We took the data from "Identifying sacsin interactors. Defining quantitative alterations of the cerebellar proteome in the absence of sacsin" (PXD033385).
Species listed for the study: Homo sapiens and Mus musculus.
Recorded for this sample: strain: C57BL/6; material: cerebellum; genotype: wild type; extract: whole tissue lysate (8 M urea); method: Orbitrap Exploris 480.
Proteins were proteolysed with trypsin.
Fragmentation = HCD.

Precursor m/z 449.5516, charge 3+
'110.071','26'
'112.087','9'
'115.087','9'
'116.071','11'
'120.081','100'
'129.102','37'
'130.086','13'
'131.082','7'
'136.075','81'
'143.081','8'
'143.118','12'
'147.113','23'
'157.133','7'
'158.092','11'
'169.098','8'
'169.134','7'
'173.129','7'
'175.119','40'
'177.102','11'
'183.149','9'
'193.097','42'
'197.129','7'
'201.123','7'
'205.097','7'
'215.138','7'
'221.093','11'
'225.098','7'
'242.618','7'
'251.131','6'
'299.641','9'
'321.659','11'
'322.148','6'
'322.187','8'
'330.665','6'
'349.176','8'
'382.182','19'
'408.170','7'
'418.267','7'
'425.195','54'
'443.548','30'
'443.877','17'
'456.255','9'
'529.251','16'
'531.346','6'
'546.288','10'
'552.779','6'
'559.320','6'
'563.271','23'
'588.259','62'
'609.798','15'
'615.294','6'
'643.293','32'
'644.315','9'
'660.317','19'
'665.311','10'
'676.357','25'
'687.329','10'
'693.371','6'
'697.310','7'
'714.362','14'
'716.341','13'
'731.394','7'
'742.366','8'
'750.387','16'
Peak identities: y1+ +R (175.119) | y2+ +F (322.187) | y3+ +C (425.195) | y4+ +Y (588.259) | y5+ +V (687.329) | y8++ +RFN (552.779) | y9++ +N (609.798) | b5+ (660.317) | b5++ (330.665) | y1-NH3+ (158.092) | y3-NH3+ (408.170) | b2-H2O+ (225.098) | b3-NH3+ (382.182) | b4-NH3+ (529.251) | b5-NH3+ (643.293) | b5-H2O++ (321.659) | b5-NH3++ (322.148) | b6-NH3+ (742.366) | parent-H2O+++ (443.548) | parent-NH3+++ (443.877) | imm(R-NH3) (112.087) | imm(F) (120.081) | imm(Y) (136.075)
Proposed sequence: QNRFNVYCFR (confidence 0.99)
Mods: none
Chemical formula: C60H87N19O15S
Precursor mass error: -1.5 ppm
Share of listed intensity explained: 54%
Bonds covered: 7 of 9
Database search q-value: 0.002
Taxon: Mus musculus
Neutral mass: 1345.633 Da
Order taken from the database: R3-N5